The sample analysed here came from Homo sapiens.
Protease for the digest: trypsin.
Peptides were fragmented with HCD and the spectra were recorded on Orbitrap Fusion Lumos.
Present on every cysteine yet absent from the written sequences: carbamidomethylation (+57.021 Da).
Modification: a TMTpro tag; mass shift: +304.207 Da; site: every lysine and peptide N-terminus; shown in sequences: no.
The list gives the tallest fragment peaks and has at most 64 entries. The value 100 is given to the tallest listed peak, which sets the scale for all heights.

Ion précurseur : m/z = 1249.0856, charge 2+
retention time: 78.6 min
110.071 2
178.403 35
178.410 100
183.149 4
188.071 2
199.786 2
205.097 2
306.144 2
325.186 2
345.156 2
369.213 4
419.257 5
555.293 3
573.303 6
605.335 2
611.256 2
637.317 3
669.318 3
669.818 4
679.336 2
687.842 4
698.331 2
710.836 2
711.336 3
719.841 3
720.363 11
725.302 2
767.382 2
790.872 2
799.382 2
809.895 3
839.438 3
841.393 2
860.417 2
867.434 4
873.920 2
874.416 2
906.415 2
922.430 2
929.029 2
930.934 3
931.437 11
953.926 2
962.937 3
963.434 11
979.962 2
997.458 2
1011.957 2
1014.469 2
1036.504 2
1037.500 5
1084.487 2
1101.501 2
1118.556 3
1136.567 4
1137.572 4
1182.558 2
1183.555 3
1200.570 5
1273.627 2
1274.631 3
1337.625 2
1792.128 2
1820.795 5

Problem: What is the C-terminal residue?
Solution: Tryptophan, symbol W.

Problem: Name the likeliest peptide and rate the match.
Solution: NWDFM[Oxidation]SVHTWGENPIGTW
Conf.: secure

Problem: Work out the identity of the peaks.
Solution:
205.097 y1
306.144 y2
573.303 y5
419.257 b1
605.335 b2
720.363 b3
867.434 b4
1014.469 b5
1101.501 b6
1200.570 b7
1337.625 b8
719.841 b9^2
841.393 b11^2
962.937 b13^2
345.156 y3-H2O
555.293 y5-H2O
1037.500 b6-CH4SO
1136.567 b7-CH4SO
1182.558 b7-H2O
1273.627 b8-CH4SO
710.836 b9-H2O^2
953.926 b13-H2O^2
839.438 a4
325.186 internal NPI
369.213 internal PIGT
110.071 imm. H
711.336 b9-H2O^2 M+1
1137.572 b7-CH4SO M+1
1183.555 b7-H2O M+1
1274.631 b8-CH4SO M+1

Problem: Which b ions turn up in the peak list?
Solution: b1, b2, b3, b4, b5, b6, b7, b8, b9, b11 and b13.

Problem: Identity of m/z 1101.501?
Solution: The identity of the m/z 1101.501 peak is b6: the first 6 residues (NWDFMS), charge 1+.

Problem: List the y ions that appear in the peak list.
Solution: y1, y2 and y5.

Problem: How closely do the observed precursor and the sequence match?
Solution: Error +2.9 ppm vs. calculated m/z 1249.0819.